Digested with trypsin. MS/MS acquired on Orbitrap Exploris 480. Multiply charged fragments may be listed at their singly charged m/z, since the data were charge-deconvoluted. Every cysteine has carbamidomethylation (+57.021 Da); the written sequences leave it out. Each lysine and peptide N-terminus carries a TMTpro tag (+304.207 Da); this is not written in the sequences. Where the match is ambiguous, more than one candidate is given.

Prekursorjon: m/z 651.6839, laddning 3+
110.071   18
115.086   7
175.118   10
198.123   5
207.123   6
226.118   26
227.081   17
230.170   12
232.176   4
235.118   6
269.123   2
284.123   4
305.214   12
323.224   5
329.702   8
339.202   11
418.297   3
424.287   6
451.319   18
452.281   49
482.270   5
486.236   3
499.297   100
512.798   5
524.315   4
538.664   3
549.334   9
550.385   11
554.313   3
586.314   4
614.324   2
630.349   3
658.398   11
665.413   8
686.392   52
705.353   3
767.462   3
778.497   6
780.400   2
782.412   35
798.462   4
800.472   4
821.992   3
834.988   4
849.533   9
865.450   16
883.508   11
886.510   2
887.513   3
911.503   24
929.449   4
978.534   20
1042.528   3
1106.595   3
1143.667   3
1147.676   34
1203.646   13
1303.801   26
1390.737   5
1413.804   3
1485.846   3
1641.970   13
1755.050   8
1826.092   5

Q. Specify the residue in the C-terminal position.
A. Arginine [R].

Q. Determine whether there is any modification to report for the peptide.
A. Yes. To be listed: oxidation on M7.

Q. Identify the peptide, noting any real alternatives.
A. FPHPQLM[+15.9949]PADPVQR (0.99)

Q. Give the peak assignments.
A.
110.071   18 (imm H)
115.086   7 (none)
175.118   10 (y1+)
198.123   5 (int PQ-CO)
207.123   6 (int PH-CO)
226.118   26 (int PQ)
227.081   17 (none)
230.170   12 (none)
232.176   4 (none)
235.118   6 (int PH)
269.123   2 (none)
284.123   4 (int PAD)
305.214   12 (cleaved tag)
323.224   5 (none)
329.702   8 (none)
339.202   11 (int PQL)
418.297   3 (none)
424.287   6 (a1+)
451.319   18 (none)
452.281   49 (b1+)
482.270   5 (y4-NH3+)
486.236   3 (int PQLM[+15.9949])
499.297   100 (y4+)
512.798   5 (b6++)
524.315   4 (none)
538.664   3 (none)
549.334   9 (b2+)
550.385   11 (none)
554.313   3 (none)
586.314   4 (b7++)
614.324   2 (y5+)
630.349   3 (precursor-CH4SO+++)
658.398   11 (a3+)
665.413   8 (none)
686.392   52 (b3+)
705.353   3 (none)
767.462   3 (none)
778.497   6 (none)
780.400   2 (none)
782.412   35 (y7+)
798.462   4 (none)
800.472   4 (none)
821.992   3 (none)
834.988   4 (none)
849.533   9 (none)
865.450   16 (y8-CH4SO+)
883.508   11 (a5+)
886.510   2 (none)
887.513   3 (none)
911.503   24 (b5+)
929.449   4 (y8+)
978.534   20 (y9-CH4SO+)
1042.528   3 (y9+)
1106.595   3 (y10-CH4SO+)
1143.667   3 (none)
1147.676   34 (none)
1203.646   13 (y11-CH4SO+)
1303.801   26 (none)
1390.737   5 (b10-CH4SO+)
1413.804   3 (none)
1485.846   3 (none)
1641.970   13 (none)
1755.050   8 (none)
1826.092   5 (none)